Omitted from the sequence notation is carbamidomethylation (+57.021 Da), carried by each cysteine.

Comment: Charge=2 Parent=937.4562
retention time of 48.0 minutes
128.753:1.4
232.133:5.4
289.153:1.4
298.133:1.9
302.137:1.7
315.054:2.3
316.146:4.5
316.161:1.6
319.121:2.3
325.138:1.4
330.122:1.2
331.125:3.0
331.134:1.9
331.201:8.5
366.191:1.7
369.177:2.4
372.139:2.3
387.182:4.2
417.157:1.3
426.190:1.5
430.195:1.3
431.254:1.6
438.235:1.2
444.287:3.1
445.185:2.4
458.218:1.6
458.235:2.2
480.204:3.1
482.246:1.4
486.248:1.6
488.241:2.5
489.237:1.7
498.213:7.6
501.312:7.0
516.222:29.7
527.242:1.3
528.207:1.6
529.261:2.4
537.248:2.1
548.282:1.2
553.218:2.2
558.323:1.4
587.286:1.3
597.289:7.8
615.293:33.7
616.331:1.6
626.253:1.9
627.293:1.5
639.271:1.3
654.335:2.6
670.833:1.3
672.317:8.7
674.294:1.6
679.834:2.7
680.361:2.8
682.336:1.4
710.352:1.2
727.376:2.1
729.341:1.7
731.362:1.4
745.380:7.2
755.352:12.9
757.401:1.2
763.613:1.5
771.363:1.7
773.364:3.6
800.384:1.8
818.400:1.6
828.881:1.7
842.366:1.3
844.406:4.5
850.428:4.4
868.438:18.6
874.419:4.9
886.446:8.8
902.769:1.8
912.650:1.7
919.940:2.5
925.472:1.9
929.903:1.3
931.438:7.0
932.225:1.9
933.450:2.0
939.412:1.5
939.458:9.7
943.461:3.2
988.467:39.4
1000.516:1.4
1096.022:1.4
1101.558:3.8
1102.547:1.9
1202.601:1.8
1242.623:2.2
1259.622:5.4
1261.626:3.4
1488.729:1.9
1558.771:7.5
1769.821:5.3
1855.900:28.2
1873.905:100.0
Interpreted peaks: {"y3 +VGR": 331.201, "y4 +I": 444.287, "y5 +G": 501.312, "y6 +D": 616.331, "y7 +E": 745.380, "y8 +E": 874.419, "y9 +G": 931.438, "y10 +G": 988.467, "y11 +I": 1101.558, "y12 +T": 1202.601, "y13 +G": 1259.622, "y14^2 +V": 679.834, "y16 +AE": 1558.771, "y17^2 +E": 844.406, "b3 +SVE": 316.146, "b4 +A": 387.182, "b5 +E": 516.222, "b6 +V": 615.293, "b7 +G": 672.317, "b8 +T": 773.364, "b9 +I": 886.446, "b10 +G": 943.461, "y7-18": 727.376, "y14-18^2": 670.833, "y16-17^2": 771.363, "y18-17": 1769.821, "b3-18": 298.133, "b4-18": 369.177, "b5-18": 498.213, "b6-18": 597.289, "b8-18": 755.352, "b9-18": 868.438, "b10-18": 925.472, "parent": 1873.905}
Putative peptide: SVEAEVGTIGGEEDGIVGR
Posterior probability: 99%
Mods: none
Chemical formula: C77H128N22O32
Cleavages seen: 15 of 18
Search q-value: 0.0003
Observed mass: 1872.898 Da
Stretches of unproven order: S1-V2, V17-R19

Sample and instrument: Enzyme: trypsin.